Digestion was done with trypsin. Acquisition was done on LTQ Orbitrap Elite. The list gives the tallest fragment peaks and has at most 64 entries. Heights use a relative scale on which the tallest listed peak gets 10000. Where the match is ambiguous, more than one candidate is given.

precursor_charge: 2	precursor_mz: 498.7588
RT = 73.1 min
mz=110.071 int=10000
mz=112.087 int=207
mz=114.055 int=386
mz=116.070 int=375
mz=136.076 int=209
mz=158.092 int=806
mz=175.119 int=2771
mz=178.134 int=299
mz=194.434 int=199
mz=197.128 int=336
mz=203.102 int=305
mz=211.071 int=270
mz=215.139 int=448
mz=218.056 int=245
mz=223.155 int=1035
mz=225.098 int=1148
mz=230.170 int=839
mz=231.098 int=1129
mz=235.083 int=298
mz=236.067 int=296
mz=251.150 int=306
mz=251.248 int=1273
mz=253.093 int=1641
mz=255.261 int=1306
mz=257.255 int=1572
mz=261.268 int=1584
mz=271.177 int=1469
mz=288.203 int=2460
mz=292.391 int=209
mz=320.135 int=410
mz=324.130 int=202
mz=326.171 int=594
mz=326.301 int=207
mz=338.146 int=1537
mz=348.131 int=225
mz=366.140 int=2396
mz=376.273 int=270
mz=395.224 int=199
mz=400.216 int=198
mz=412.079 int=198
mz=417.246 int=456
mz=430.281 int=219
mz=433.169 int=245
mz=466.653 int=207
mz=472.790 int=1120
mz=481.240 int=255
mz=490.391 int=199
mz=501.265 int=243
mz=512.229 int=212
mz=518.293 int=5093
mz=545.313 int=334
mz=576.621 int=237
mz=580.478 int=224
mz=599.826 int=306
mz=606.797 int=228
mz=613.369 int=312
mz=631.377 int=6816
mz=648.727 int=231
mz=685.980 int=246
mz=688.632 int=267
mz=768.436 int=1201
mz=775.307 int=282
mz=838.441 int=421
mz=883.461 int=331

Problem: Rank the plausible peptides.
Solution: [Acetyl]-ADHITELR
ID confidence: 0.99

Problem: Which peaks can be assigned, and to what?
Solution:
110.071,immonium H
631.377,y5
518.293,y4
175.119,y1
288.203,y2
366.140,b3
253.093,internal DH
338.146,a3
271.177,y2-NH3
768.436,y6
225.098,internal DH-CO
231.098,internal TE
223.155,internal HI-CO
158.092,y1-NH3
417.246,y3
215.139,internal IT
114.055,b1
197.128,internal IT-H2O
883.461,y7
613.369,y5-H2O
251.150,internal HI
203.102,internal TE-CO
211.071,b2-H2O
481.240,internal HITE
501.265,y4-NH3
348.131,b3-H2O
112.087,immonium R-NH3
400.216,y3-NH3

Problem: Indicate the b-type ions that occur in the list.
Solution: b1 and b3.

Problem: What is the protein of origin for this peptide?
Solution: EF-hand domain-containing protein (MGAL_10B037104, A0A8B6C7W5), residues 2 to 9.

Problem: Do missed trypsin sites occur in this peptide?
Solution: No missed cleavages.

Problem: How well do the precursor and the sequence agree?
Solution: The deviation from the calculated m/z of 498.7591 is -0.6 ppm.